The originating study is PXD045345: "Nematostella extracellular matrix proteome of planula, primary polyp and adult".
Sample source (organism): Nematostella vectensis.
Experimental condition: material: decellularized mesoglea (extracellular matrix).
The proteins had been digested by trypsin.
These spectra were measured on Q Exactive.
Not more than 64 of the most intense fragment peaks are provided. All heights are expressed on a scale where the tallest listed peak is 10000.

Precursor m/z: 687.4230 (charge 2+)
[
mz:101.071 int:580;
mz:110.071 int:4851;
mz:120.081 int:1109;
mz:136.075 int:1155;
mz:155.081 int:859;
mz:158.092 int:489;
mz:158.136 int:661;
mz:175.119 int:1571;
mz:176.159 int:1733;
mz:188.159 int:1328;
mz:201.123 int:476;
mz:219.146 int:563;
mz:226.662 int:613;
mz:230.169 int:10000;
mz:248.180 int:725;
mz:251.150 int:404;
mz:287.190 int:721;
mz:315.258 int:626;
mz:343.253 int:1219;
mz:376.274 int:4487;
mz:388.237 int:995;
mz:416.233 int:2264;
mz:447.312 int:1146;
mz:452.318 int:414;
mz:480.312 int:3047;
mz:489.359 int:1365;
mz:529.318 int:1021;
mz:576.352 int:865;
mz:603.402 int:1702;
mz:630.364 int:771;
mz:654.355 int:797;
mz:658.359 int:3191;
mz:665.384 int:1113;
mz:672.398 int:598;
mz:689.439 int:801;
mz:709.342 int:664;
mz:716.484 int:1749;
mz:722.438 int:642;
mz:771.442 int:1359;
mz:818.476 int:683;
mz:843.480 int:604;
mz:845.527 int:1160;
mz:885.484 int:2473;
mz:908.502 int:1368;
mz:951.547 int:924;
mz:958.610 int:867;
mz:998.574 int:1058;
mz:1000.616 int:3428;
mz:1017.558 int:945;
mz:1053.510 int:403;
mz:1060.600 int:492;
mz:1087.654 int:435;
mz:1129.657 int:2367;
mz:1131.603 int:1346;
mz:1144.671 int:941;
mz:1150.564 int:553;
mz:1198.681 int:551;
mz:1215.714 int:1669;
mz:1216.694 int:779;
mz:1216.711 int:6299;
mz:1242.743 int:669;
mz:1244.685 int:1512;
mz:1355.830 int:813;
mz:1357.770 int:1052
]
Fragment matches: 230.169 (whole tag), 287.190 (b1), 376.274 (y1), 388.237 (a2), 416.233 (b2), 489.359 (y2), 529.318 (b3), 603.402 (y3), 630.364 (a4), 658.359 (b4), 716.484 (y4), 771.442 (b5), 845.527 (y5), 885.484 (b6), 958.610 (y6), 998.574 (b7), 1087.654 (y7)
Best match: [TMT6plex]-GELELNLK[TMT6plex], secure, 99%
Modified residues: a TMT 6/10/11-plex tag on the N-terminus and a TMT 6/10/11-plex tag on K8
Chemical formula: C56[13C]8H110N12[15N]2O18
Precursor error: -1.2 ppm
Explained intensity: 39%
Bonds covered: 7 of 7
Organism: Nematostella vectensis
Observed mass: 1372.831 Da
Residues the ladder does not order: none